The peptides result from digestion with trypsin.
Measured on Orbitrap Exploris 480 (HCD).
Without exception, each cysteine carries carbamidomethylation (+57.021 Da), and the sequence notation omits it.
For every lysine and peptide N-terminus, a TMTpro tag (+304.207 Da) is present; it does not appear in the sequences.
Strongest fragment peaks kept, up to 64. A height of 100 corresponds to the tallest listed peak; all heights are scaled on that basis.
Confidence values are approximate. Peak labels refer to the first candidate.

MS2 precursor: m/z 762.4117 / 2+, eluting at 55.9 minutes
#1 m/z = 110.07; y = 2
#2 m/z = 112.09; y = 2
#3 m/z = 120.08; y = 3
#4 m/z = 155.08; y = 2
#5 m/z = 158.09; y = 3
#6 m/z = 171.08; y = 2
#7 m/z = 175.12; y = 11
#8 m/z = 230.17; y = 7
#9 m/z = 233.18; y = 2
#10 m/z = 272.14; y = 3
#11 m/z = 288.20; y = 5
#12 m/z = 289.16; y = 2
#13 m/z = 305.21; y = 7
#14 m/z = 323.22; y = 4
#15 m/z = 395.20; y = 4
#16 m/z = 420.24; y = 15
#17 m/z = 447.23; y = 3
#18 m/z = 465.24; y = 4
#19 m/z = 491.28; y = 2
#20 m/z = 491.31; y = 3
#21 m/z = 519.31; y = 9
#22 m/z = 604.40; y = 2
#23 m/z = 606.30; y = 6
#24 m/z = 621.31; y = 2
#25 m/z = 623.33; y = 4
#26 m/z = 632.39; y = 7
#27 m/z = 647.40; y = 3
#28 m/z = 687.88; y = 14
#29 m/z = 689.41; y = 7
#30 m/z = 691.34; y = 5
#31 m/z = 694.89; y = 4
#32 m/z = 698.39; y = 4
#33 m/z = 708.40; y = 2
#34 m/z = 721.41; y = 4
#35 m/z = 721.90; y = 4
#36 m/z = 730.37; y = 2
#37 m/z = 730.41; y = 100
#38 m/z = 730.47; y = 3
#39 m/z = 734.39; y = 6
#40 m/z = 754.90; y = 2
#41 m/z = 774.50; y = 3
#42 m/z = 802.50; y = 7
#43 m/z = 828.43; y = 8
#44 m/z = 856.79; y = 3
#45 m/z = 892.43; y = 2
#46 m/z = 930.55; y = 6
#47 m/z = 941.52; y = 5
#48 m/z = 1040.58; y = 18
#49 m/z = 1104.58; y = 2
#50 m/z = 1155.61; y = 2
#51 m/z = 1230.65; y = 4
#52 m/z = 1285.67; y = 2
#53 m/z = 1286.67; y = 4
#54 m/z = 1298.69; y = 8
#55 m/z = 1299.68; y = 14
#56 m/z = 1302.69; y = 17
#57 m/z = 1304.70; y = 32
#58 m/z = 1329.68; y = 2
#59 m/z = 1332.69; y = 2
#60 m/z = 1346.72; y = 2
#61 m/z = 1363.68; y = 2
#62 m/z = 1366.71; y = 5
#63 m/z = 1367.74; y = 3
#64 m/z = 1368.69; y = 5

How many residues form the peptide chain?
Length: 11 residues.

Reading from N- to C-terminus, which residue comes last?
Arginine [R].

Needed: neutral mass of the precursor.
1522.809 Da [(m/z − 1.00728) × 2].

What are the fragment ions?
112.09 → Imm-R-NH3
158.09 → y1-NH3
175.12 → y1
272.14 → y2-NH3
289.16 → y2
305.21 → whole tag
420.24 → b1
447.23 → y4
491.31 → a2
519.31 → b2
604.40 → a3
632.39 → b3
689.41 → b4
730.41 → parent-CH4SO++
774.50 → a5
802.50 → b5
828.43 → y8-CH4SO
892.43 → y8
930.55 → b6
941.52 → y9-CH4SO
1040.58 → y10-CH4SO
1104.58 → y10

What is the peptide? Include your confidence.
N(deam)VIGLQM(ox)GTNR - 0.99

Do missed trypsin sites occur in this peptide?
None.

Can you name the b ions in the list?
b1, b2, b3, b4, b5 and b6.